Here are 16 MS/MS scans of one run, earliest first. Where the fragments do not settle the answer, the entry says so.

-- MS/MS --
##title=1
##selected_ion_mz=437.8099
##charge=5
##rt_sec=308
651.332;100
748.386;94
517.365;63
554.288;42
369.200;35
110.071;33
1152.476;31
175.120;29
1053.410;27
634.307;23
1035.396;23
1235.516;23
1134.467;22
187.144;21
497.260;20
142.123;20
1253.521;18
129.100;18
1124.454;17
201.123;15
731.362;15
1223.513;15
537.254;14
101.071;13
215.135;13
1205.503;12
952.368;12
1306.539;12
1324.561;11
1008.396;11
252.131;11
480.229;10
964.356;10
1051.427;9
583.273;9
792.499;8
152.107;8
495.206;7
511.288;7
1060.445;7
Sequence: LTVASHEEM(+15.99)HNTAPPGQGHR
Certainty: fairly high, 90%
Mods: oxidation on M9
Chemical formula: C90H141N31O31S
Backbone bonds with an ion: 6 of 19
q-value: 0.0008
Fragment assignments: 101.071 -> imm. Q; 110.071 -> imm. H; 175.120 -> y1; 187.144 -> a2; 201.123 -> int(TV); 369.200 -> y3; 480.229 -> y4-NH3; 497.260 -> y4; 537.254 -> y5-NH3; 554.288 -> y5; 634.307 -> y6-NH3; 651.332 -> y6; 731.362 -> y7-NH3; 748.386 -> y7

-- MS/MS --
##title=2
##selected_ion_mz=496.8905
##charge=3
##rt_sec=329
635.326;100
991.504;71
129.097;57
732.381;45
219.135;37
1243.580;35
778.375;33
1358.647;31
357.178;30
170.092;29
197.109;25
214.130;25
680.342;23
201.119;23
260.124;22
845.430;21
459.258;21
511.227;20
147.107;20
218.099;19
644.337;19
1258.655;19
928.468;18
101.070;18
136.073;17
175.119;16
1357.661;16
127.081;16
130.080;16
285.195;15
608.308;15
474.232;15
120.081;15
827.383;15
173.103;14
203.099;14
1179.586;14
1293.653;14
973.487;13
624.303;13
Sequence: NMGGDSAIM(+15.99)HPSQK
Certainty: low, 55%
Fragment assignments: 101.070 -> imm. Q; 218.099 -> a2; 459.258 -> y4; 1243.580 -> y12

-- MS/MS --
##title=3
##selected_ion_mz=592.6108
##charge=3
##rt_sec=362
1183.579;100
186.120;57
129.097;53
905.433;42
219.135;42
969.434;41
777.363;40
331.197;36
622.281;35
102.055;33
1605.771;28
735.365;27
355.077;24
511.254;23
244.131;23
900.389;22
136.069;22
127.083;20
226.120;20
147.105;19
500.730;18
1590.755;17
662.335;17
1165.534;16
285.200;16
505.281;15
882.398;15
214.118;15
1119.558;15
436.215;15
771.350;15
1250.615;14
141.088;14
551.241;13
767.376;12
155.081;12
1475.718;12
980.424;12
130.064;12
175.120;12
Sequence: DKPATEEEVDTTEPSK
Certainty: fairly high, 90%
Mods: none
Chemical formula: C73H118N18O33
Backbone bonds with an ion: 6 of 15
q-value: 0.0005
Fragment assignments: 102.055 -> imm. E; 226.120 -> b2-H2O; 244.131 -> b2; 331.197 -> y3; 662.335 -> y6; 771.350 -> b7; 777.363 -> y7; 900.389 -> b8

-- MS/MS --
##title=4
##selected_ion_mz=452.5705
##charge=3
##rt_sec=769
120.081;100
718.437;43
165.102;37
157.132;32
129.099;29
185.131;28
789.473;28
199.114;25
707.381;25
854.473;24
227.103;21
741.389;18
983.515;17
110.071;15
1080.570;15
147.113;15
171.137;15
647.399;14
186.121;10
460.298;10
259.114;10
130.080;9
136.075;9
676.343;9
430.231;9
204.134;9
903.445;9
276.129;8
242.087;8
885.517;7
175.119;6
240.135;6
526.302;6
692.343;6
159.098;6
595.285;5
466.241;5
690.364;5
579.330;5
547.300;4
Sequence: FQPELSQHLEK
Certainty: high, 99%
Mods: none
Chemical formula: C61H94N16O19
Backbone bonds with an ion: 6 of 10
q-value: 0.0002
Fragment assignments: 110.071 -> imm. H; 120.081 -> imm. F; 147.113 -> y1; 186.121 -> y3-H2O 2+; 466.241 -> int(LSQH); 526.302 -> y4; 741.389 -> y6; 854.473 -> y7; 983.515 -> y8; 1080.570 -> y9

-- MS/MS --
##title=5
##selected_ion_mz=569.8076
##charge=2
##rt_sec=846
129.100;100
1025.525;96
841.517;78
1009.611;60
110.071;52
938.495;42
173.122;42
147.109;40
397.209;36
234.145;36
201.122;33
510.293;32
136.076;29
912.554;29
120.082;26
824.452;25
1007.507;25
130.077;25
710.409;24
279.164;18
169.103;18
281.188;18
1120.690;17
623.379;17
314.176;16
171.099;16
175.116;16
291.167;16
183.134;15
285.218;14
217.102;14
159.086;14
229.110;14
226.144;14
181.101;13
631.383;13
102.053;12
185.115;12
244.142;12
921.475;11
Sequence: ISNNSLLYSK
Certainty: high, 99%
Mods: none
Chemical formula: C50H83N13O17
Backbone bonds with an ion: 8 of 9
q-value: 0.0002
Fragment assignments: 136.076 -> imm. Y; 201.122 -> b2; 234.145 -> y2; 397.209 -> y3; 510.293 -> y4; 623.379 -> y5; 710.409 -> y6; 824.452 -> y7; 921.475 -> y8-NH3; 938.495 -> y8; 1025.525 -> y9

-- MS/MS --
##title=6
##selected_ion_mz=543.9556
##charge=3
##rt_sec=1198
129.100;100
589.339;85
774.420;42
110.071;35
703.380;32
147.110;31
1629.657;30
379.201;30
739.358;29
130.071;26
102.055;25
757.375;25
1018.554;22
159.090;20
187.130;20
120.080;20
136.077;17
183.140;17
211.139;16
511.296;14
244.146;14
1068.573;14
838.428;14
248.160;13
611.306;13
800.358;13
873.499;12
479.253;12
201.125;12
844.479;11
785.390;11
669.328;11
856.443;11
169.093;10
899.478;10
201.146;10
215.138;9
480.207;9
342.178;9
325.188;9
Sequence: QKELEEVANPIMTK
Certainty: high, 99%
Mods: none
Chemical formula: C70H120N18O24S
Backbone bonds with an ion: 7 of 13
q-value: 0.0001
Fragment assignments: 102.055 -> imm. E; 120.080 -> b2-H2O 2+; 147.110 -> y1; 248.160 -> y2; 325.188 -> int(NPI); 379.201 -> y3; 589.339 -> y5; 611.306 -> b5-NH3; 703.380 -> y6; 739.358 -> b6-H2O; 757.375 -> b6; 774.420 -> y7; 838.428 -> b7-H2O; 856.443 -> b7; 873.499 -> y8

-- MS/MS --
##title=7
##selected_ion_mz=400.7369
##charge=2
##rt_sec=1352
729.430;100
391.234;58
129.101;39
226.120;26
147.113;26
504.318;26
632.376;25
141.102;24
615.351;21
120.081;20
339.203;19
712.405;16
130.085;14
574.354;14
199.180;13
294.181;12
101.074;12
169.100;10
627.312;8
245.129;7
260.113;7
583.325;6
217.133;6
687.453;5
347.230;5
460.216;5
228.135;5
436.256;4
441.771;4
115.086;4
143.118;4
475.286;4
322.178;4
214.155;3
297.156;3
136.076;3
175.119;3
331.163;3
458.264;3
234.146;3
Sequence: APQLPFK
Certainty: high, 99%
Mods: none
Chemical formula: C39H61N9O9
Backbone bonds with an ion: 6 of 6
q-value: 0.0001
Fragment assignments: 120.081 -> imm. F; 129.101 -> y1-H2O; 130.085 -> y1-NH3; 141.102 -> a2; 147.113 -> y1; 217.133 -> int(PF-CO); 226.120 -> int(PQ); 245.129 -> int(PF); 294.181 -> y2; 297.156 -> b3; 339.203 -> int(PQL); 391.234 -> y3; 436.256 -> int(PQLP); 504.318 -> y4; 583.325 -> int(PQLPF); 615.351 -> y5-NH3; 632.376 -> y5; 712.405 -> y6-NH3; 729.430 -> y6

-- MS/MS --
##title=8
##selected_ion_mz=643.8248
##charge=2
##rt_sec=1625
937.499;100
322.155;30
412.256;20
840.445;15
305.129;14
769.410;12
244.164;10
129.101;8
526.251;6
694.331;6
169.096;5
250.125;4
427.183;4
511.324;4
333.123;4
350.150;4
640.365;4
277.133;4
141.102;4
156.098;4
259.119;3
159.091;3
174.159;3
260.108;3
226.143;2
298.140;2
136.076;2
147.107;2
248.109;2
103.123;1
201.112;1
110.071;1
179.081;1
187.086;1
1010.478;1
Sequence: WYPAEEVPAPK
Certainty: high, 99%
Mods: none
Chemical formula: C62H87N13O17
Backbone bonds with an ion: 7 of 10
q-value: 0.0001
Fragment assignments: 129.101 -> y1-H2O; 136.076 -> imm. Y; 141.102 -> int(PA-CO); 159.091 -> imm. W; 169.096 -> int(PA); 244.164 -> y2; 298.140 -> int(PAE); 322.155 -> a2; 350.150 -> b2; 412.256 -> y4; 427.183 -> int(PAEE); 511.324 -> y5; 526.251 -> int(PAEEV); 640.365 -> y6; 769.410 -> y7; 840.445 -> y8; 937.499 -> y9

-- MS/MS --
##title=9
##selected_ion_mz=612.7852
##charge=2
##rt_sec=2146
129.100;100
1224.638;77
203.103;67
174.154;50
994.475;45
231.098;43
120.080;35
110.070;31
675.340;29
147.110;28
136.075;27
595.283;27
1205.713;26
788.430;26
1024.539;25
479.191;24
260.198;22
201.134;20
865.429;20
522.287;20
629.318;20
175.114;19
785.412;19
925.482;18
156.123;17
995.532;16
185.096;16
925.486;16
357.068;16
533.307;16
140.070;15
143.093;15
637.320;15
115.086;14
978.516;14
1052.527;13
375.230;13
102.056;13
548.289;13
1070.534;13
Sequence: TEEDLDFDLK
Certainty: high, 99%
Mods: none
Chemical formula: C53H81N11O22
Backbone bonds with an ion: 7 of 9
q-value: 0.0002
Fragment assignments: 102.056 -> imm. E; 120.080 -> imm. F; 147.110 -> y1; 203.103 -> a2; 231.098 -> b2; 260.198 -> y2; 375.230 -> y3; 522.287 -> y4; 637.320 -> y5; 865.429 -> y7; 994.475 -> y8

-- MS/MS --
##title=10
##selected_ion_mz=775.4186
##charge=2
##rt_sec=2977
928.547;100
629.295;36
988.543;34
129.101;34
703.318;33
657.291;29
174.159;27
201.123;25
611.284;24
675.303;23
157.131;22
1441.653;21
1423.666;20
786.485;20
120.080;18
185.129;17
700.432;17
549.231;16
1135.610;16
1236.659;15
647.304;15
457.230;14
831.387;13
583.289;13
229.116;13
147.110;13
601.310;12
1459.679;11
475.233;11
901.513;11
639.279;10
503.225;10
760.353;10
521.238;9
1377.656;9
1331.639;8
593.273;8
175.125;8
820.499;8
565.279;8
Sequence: AIETFSDGSLIQLR
Certainty: fairly high, 90%
Mods: none
Chemical formula: C68H112N18O23
Backbone bonds with an ion: 6 of 13
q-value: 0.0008
Fragment assignments: 120.080 -> imm. F; 185.129 -> b2; 786.485 -> y7; 901.513 -> y8; 988.543 -> y9; 1135.610 -> y10; 1236.659 -> y11

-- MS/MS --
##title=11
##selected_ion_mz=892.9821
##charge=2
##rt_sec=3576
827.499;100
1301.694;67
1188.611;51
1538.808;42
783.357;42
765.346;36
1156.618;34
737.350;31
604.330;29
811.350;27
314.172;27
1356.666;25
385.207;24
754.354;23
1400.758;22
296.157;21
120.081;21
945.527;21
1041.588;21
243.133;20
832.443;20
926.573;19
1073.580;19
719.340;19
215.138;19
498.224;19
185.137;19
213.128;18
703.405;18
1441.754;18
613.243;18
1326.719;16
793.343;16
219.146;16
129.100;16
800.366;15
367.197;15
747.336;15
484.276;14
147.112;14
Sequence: ELAAVLDQLEVSQEIK
Certainty: high, 99%
Mods: none
Chemical formula: C78H133N19O28
Backbone bonds with an ion: 11 of 15
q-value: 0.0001
Fragment assignments: 147.112 -> y1; 215.138 -> a2; 243.133 -> b2; 296.157 -> b3-H2O; 314.172 -> b3; 367.197 -> b4-H2O; 385.207 -> b4; 484.276 -> b5; 604.330 -> y5; 703.405 -> y6; 832.443 -> y7; 945.527 -> y8; 1073.580 -> y9; 1188.611 -> y10; 1301.694 -> y11; 1400.758 -> y12

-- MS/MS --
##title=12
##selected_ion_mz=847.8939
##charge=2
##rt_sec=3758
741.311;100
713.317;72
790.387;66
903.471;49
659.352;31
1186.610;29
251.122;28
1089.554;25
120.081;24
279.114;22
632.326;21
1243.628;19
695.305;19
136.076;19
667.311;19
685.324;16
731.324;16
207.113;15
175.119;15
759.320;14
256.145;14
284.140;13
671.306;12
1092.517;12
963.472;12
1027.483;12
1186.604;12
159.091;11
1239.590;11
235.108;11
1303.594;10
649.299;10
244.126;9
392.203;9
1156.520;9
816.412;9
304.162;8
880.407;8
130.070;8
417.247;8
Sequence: MFLFEFTM(+15.99)PTASEK
Certainty: fairly high, 90%
Mods: oxidation on M8
Chemical formula: C78H115N15O23S2
Backbone bonds with an ion: 6 of 13
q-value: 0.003
Fragment assignments: 120.081 -> imm. F; 251.122 -> a2; 279.114 -> b2; 392.203 -> b3; 632.326 -> y6; 816.412 -> y8-CH4SO; 880.407 -> y8; 1027.483 -> y9; 1092.517 -> y10-CH4SO; 1156.520 -> y10; 1239.590 -> y11-CH4SO; 1303.594 -> y11

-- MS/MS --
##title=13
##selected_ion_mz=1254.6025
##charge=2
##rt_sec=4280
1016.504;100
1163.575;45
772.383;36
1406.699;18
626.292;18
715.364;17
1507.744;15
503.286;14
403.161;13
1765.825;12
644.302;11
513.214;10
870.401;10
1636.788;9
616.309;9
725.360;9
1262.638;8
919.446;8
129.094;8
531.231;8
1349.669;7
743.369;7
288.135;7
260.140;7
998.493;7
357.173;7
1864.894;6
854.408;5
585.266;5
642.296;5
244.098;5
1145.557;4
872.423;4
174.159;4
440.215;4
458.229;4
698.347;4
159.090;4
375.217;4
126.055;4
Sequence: TWDAGLVEETGSVFPFGPDGAEVK
Certainty: high, 99%
Mods: none
Chemical formula: C114H166N26O38
Backbone bonds with an ion: 15 of 23
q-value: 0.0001
Fragment assignments: 159.090 -> imm. W; 260.140 -> a2; 288.135 -> b2; 403.161 -> b3; 503.286 -> y5; 513.214 -> b5-H2O; 616.309 -> a6; 626.292 -> b6-H2O; 644.302 -> b6; 715.364 -> y7; 725.360 -> b7-H2O; 743.369 -> b7; 772.383 -> y8; 854.408 -> b8-H2O; 872.423 -> b8; 919.446 -> y9; 998.493 -> y10-H2O; 1016.504 -> y10; 1145.557 -> y11-H2O; 1163.575 -> y11; 1262.638 -> y12; 1349.669 -> y13; 1406.699 -> y14; 1507.744 -> y15; 1636.788 -> y16; 1765.825 -> y17; 1864.894 -> y18

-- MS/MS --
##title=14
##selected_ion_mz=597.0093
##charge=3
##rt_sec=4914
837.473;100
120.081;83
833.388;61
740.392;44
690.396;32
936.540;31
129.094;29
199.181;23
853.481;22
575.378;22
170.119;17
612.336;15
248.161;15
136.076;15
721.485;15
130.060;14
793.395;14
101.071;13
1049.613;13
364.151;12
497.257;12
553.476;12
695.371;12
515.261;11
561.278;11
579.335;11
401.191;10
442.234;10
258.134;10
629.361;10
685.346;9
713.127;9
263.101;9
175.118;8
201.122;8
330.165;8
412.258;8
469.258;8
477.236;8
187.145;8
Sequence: LLGQEAQLVFDTLITK
Certainty: high, 99%
Mods: none
Chemical formula: C82H137N19O25
Backbone bonds with an ion: 8 of 15
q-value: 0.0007
Fragment assignments: 101.071 -> imm. Q; 120.081 -> imm. F; 199.181 -> a2; 248.161 -> y2; 263.101 -> int(FD); 330.165 -> int(DTL); 364.151 -> int(FDT); 412.258 -> b4; 477.236 -> int(FDTL); 575.378 -> y5; 612.336 -> b6; 690.396 -> y6; 740.392 -> b7; 837.473 -> y7; 853.481 -> b8; 936.540 -> y8; 1049.613 -> y9

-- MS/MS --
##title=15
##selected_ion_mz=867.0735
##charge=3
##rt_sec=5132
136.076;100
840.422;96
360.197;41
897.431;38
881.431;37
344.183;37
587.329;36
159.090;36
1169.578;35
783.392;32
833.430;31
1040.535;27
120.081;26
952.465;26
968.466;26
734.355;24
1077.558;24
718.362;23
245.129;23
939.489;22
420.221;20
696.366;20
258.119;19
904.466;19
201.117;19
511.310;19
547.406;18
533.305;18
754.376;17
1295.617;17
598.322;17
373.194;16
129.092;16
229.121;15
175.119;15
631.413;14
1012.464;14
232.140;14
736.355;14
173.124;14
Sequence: TGSYDFILDYIDDLAYM(+15.99)NIGAGR
Certainty: fairly high, 90%
Mods: oxidation on M17
Chemical formula: C116H171N27O39S
Backbone bonds with an ion: 8 of 22
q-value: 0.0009
Fragment assignments: 120.081 -> imm. F; 136.076 -> imm. Y; 175.119 -> y1; 232.140 -> y2; 360.197 -> y4; 587.329 -> y6; 734.355 -> y7; 833.430 -> y8-CH4SO; 897.431 -> b8; 904.466 -> y9-CH4SO; 968.466 -> y9; 1012.464 -> b9

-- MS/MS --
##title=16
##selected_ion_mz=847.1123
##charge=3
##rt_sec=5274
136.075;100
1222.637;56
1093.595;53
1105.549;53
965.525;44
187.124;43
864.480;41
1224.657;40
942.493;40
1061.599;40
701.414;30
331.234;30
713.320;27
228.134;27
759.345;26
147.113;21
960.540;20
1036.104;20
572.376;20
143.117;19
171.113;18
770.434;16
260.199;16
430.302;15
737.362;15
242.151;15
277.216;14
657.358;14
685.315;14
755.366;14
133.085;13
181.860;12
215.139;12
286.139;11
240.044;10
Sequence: VAGITTNIGDYLVEGATYEAAVALK
Certainty: high, 99%
Mods: none
Chemical formula: C114H183N27O38
Backbone bonds with an ion: 16 of 24
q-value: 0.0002
Fragment assignments: 136.075 -> imm. Y; 143.117 -> a2; 147.113 -> y1; 171.113 -> b2; 215.139 -> int(IT); 228.134 -> b3; 242.151 -> int(AGI); 260.199 -> y2; 286.139 -> int(IGD); 331.234 -> y3; 430.302 -> y4; 572.376 -> y6; 657.358 -> b7; 701.414 -> y7; 770.434 -> b8; 864.480 -> y8; 942.493 -> b10; 965.525 -> y9; 1093.595 -> y11; 1105.549 -> b11; 1222.637 -> y12

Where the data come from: Peptides were produced with trypsin as the protease.